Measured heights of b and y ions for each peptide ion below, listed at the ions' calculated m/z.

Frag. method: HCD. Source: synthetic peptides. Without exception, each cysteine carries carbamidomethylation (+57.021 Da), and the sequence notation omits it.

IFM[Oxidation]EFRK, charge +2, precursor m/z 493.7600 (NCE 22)
(147.113 : 6) "y1",
(261.160 : 26) "b2",
(303.214 : 2) "y2",
(363.684 : 26) "y5^2+",
(408.195 : 7) "b3",
(420.707 : 5) "b6^2+",
(437.218 : 100) "y6^2+",
(450.282 : 10) "y3",
(537.238 : 3) "b4",
(579.325 : 22) "y4",
(726.360 : 70) "y5",
(840.407 : 6) "b6",
(873.429 : 25) "y6"

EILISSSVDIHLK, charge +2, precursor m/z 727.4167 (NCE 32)
(147.113 : 6) "y1",
(243.134 : 85) "b2",
(260.197 : 8) "y2",
(356.218 : 49) "b3",
(397.256 : 26) "y3",
(469.302 : 4) "b4",
(493.269 : 2) "y9^2+",
(510.340 : 19) "y4",
(549.811 : 3) "y10^2+",
(556.334 : 3) "b5",
(606.353 : 2) "y11^2+",
(625.367 : 11) "y5",
(724.435 : 9) "y6",
(811.467 : 16) "y7",
(898.499 : 30) "y8",
(985.531 : 100) "y9",
(1098.615 : 36) "y10",
(1194.636 : 3) "b11",
(1211.699 : 19) "y11"

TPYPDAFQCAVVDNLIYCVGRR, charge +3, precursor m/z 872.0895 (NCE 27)
(175.119 : 2) "y1",
(199.108 : 17) "b2",
(362.171 : 20) "b3",
(575.811 : 9) "y9^2+",
(682.859 : 5) "y11^2+",
(847.927 : 17) "y14^2+",
(911.956 : 11) "y15^2+",
(985.490 : 16) "y16^2+",
(1021.009 : 15) "y17^2+",
(1078.522 : 12) "y18^2+",
(1127.049 : 100) "y19^2+",
(1150.615 : 7) "y9",
(1208.580 : 21) "y20^2+"

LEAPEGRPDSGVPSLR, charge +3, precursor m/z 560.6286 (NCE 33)
(175.119 : 9) "y1",
(236.648 : 4) "y4^2+",
(243.134 : 49) "b2",
(288.203 : 1) "y2",
(314.171 : 8) "b3",
(472.288 : 12) "y4",
(570.810 : 17) "y11^2+",
(635.331 : 18) "y12^2+",
(683.857 : 100) "y13^2+",
(715.410 : 10) "y7",
(719.376 : 88) "y14^2+",
(783.897 : 23) "y15^2+",
(927.489 : 4) "y9"

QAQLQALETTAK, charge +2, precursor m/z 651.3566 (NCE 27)
(147.113 : 6) "y1",
(200.103 : 21) "b2",
(218.150 : 8) "y2",
(319.198 : 9) "y3",
(328.162 : 26) "b3",
(420.245 : 22) "y4",
(431.237 : 3) "y8^2+",
(441.246 : 13) "b4",
(487.779 : 4) "y9^2+",
(549.288 : 30) "y5",
(551.809 : 5) "y10^2+",
(569.304 : 5) "b5",
(587.327 : 2) "y11^2+",
(640.341 : 3) "b6",
(662.372 : 42) "y6",
(733.409 : 100) "y7",
(753.425 : 2) "b7",
(861.468 : 73) "y8",
(882.468 : 1) "b8",
(974.552 : 56) "y9",
(1102.610 : 36) "y10",
(1155.600 : 1) "b11",
(1173.647 : 7) "y11"

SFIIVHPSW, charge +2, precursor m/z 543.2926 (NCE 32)
(205.097 : 14) "y1",
(235.108 : 100) "b2",
(292.129 : 13) "y2",
(348.192 : 32) "b3",
(369.700 : 1) "y6^2+",
(389.182 : 86) "y3",
(426.242 : 3) "y7^2+",
(461.276 : 5) "b4",
(526.241 : 28) "y4",
(560.344 : 3) "b5",
(625.309 : 36) "y5",
(697.403 : 2) "b6",
(738.393 : 77) "y6",
(851.477 : 88) "y7",
(998.546 : 1) "y8"

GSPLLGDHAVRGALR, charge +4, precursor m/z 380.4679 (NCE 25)
(145.061 : 14) "b2",
(175.119 : 6) "y1",
(293.847 : 8) "y8^3+",
(336.219 : 6) "y6^2+",
(351.197 : 12) "y10^3+",
(371.738 : 17) "y7^2+",
(388.891 : 49) "y11^3+",
(426.586 : 22) "y12^3+",
(440.267 : 34) "y8^2+",
(458.937 : 42) "y13^3+",
(497.781 : 4) "y9^2+",
(525.303 : 1) "b6",
(526.291 : 74) "y10^2+",
(582.833 : 100) "y11^2+",
(639.375 : 40) "y12^2+"

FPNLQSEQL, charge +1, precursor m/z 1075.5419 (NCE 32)
(245.128 : 44) "b2",
(260.160 : 11) "y2",
(359.171 : 100) "b3",
(472.255 : 76) "b4",
(476.235 : 4) "y4",
(600.314 : 56) "b5",
(604.294 : 7) "y5",
(687.346 : 16) "b6",
(717.378 : 3) "y6",
(816.389 : 17) "b7",
(928.473 : 10) "y8",
(944.447 : 9) "b8"

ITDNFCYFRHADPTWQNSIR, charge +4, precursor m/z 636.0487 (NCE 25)
(175.119 : 14) "y1",
(215.139 : 49) "b2",
(288.203 : 9) "y2",
(309.172 : 5) "y5^2+",
(375.235 : 20) "y3",
(402.212 : 19) "y6^2+",
(489.278 : 100) "y4",
(501.262 : 33) "y8^2+",
(514.226 : 12) "b12^3+",
(543.274 : 12) "y13^3+",
(617.337 : 85) "y5",
(738.010 : 13) "y17^3+",
(770.836 : 44) "b12^2+",
(776.352 : 61) "y18^3+",
(803.416 : 35) "y6",
(810.034 : 97) "y19^3+",
(814.408 : 10) "y13^2+",
(869.886 : 59) "b14^2+",
(904.464 : 13) "y7",
(962.925 : 19) "b15^2+",
(1001.516 : 27) "y8"

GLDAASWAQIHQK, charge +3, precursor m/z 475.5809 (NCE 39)
(147.113 : 64) "y1",
(171.113 : 90) "b2",
(275.171 : 34) "y2",
(286.140 : 28) "b3",
(357.177 : 6) "b4",
(362.709 : 8) "y6^2+",
(412.230 : 100) "y3",
(455.748 : 13) "y7^2+",
(499.264 : 8) "y8^2+",
(525.314 : 35) "y4",
(653.373 : 24) "y5",
(724.410 : 95) "y6",
(910.489 : 26) "y7",
(997.521 : 23) "y8",
(1068.558 : 7) "y9"